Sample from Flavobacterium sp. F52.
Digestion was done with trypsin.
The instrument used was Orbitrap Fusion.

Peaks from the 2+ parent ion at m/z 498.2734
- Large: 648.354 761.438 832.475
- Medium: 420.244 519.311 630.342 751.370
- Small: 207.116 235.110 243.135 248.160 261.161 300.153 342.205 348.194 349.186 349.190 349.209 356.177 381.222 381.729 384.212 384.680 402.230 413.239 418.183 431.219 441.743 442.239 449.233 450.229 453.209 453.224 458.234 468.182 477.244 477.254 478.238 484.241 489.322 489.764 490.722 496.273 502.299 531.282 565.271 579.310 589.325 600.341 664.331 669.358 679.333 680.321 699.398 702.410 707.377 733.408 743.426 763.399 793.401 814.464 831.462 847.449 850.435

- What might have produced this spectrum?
  YAIEVATTK
Conf.: 0.99

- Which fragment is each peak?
  b2 at 235.110; int IE at 243.135; y2 at 248.160; int EVA at 300.153; b3 at 348.194; y3 at 349.209; y7^2 at 381.222; y4-18 at 402.230; int AIEV at 413.239; y4 at 420.244; precursor-17^2 at 489.764; y5 at 519.311; y6-18 at 630.342; y6 at 648.354; y7-18 at 743.426; y7 at 761.438; y8-18 at 814.464; y8 at 832.475